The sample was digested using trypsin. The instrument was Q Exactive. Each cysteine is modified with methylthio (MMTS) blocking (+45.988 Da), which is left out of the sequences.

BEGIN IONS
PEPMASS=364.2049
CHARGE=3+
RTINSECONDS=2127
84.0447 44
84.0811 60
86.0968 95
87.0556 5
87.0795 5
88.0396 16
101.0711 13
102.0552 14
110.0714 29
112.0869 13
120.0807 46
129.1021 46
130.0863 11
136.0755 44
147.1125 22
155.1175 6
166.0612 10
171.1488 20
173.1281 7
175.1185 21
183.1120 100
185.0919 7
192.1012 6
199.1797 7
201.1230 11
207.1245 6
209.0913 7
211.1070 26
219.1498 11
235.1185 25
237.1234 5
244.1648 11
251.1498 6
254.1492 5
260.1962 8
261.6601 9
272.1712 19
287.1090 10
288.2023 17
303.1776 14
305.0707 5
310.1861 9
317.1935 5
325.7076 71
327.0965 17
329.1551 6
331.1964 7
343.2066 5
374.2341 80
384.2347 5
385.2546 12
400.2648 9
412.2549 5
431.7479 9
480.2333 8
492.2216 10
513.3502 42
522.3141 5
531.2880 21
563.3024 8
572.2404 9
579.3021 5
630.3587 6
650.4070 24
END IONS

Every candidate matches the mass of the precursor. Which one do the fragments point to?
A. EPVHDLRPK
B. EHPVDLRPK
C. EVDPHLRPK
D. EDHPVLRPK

Select C (EVDPHLRPK).

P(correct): 0.99
Fragment matches: {"84.0447": "Imm-E-H2O", "84.0811": "Imm-K-NH3", "86.0968": "Imm-L/I", "88.0396": "Imm-D", "102.0552": "a1", "110.0714": "Imm-H", "112.0869": "Imm-R-NH3", "129.1021": "y1-H2O", "130.0863": "y1-NH3", "147.1125": "y1", "201.1230": "a2", "211.1070": "b2-H2O", "244.1648": "y2", "317.1935": "y5-NH3^2", "325.7076": "y5^2", "374.2341": "y6^2", "400.2648": "y3", "431.7479": "y7^2", "513.3502": "y4", "650.4070": "y5"}